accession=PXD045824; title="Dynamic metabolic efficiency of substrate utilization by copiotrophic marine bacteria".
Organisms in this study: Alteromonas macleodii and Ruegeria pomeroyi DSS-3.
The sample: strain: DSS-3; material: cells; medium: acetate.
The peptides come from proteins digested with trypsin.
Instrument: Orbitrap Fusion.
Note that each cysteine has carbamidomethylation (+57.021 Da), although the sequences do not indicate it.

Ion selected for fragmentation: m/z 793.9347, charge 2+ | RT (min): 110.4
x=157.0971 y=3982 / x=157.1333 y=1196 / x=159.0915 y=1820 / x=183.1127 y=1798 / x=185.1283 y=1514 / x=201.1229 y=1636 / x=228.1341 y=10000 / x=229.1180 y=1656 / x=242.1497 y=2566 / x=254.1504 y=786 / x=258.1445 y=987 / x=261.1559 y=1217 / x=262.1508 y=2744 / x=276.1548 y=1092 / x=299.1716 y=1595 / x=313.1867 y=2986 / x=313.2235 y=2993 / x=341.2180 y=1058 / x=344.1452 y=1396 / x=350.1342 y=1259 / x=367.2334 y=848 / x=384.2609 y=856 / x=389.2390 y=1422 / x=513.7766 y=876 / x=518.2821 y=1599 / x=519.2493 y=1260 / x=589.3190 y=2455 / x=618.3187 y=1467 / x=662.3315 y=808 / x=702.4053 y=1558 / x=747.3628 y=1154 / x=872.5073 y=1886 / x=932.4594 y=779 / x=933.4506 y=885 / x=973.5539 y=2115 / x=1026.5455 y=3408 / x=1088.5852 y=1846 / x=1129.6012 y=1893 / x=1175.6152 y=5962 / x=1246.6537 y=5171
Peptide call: VGALASDTGLLAEIEK, very high, 99%
Modified residues: none
Elemental formula: C69H119N17O25
Monoisotopic mass: 1585.8563 Da
Precursor mass error: -0.9 ppm
Cleavages seen: 12 of 15
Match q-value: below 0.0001
Source protein: aspartate transaminase (SPO2144, Q5LRI4)
Position in protein: 245-260
Taxon: Ruegeria pomeroyi
Neutral mass: 1585.855 Da
Residues whose order the peaks leave open: V1-G2, G9-L10, E15-K16
Ion assignments:
x=157.0971 y=3982 "b2+" / x=157.1333 y=1196 "AL-CO internal" / x=159.0915 y=1820 "?" / x=183.1127 y=1798 "?" / x=185.1283 y=1514 "AL internal" / x=201.1229 y=1636 "?" / x=228.1341 y=10000 "b3+" / x=229.1180 y=1656 "?" / x=242.1497 y=2566 "GAL internal" / x=254.1504 y=786 "?" / x=258.1445 y=987 "y2-H2O+" / x=261.1559 y=1217 "?" / x=262.1508 y=2744 "?" / x=276.1548 y=1092 "y2+" / x=299.1716 y=1595 "?" / x=313.1867 y=2986 "GALA internal" / x=313.2235 y=2993 "a4+" / x=341.2180 y=1058 "b4+" / x=344.1452 y=1396 "?" / x=350.1342 y=1259 "?" / x=367.2334 y=848 "?" / x=384.2609 y=856 "?" / x=389.2390 y=1422 "y3+" / x=513.7766 y=876 "?" / x=518.2821 y=1599 "y4+" / x=519.2493 y=1260 "?" / x=589.3190 y=2455 "y5+" / x=618.3187 y=1467 "?" / x=662.3315 y=808 "?" / x=702.4053 y=1558 "y6+" / x=747.3628 y=1154 "?" / x=872.5073 y=1886 "y8+" / x=932.4594 y=779 "?" / x=933.4506 y=885 "?" / x=973.5539 y=2115 "y9+" / x=1026.5455 y=3408 "?" / x=1088.5852 y=1846 "y10+" / x=1129.6012 y=1893 "?" / x=1175.6152 y=5962 "y11+" / x=1246.6537 y=5171 "y12+"